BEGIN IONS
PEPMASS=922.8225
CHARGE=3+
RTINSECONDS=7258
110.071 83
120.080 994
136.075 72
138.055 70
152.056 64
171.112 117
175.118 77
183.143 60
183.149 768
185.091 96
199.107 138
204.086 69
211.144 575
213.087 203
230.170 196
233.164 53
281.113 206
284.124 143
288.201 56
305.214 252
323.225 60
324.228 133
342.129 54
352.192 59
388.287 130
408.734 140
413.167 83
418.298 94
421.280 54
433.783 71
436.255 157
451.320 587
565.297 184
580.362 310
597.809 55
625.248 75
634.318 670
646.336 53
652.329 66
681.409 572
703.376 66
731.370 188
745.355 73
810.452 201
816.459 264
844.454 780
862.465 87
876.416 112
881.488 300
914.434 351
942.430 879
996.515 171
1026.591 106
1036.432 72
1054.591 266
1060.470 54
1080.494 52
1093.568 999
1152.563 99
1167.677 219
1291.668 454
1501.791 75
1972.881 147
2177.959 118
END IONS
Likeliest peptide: (tmtpro)-MES(ph)PIPILPLPTPDAETEK(tmtpro) - firm
Formula: C109[13C]14H203N22[15N]4O40PS | Monoisotopic mass: 2765.4459 Da | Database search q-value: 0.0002 | Precursor neutral mass: 2765.446 Da | Stretches of unproven order: S3-I5, P6-I7, P9-L10
Fragment annotation:
mz,ion
451.320,y1 +K(tmtpro)
580.362,y2 +E
681.409,y3 +T
810.452,y4 +E
881.488,y5 +A
996.515,y6 +D
1093.568,y7 +P
597.809,y8²⁺ +T
1291.668,y9 +P
646.336,y9²⁺
1501.791,y11 +PL
436.255,b1 +(tmtpro)-M
565.297,b2 +E
942.430,b5 +S(ph)PI
1152.563,b7 +PI
634.318,b3-H3PO4
731.370,b4-H3PO4
844.454,b5-H3PO4
1054.591,b7-H3PO4
1167.677,b8-H3PO4
914.434,a5
171.112,internal-PT-CO
183.149,internal-PI-CO
185.091,internal-PD-CO
199.107,internal-PT
211.144,internal-PI
213.087,internal-PD
284.124,internal-PDA
324.228,internal-IPI
413.167,internal-PDAE
421.280,internal-PIPI
305.214,tag ion

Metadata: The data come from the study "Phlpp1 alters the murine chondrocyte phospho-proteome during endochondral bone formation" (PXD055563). Source organism: Mus musculus. Recorded for this sample: material: chondrocytes; extract: phosphopeptide enriched (Fe-NTA); fraction: 11. Protease for the digest: trypsin. Instrument used: Orbitrap Fusion Lumos.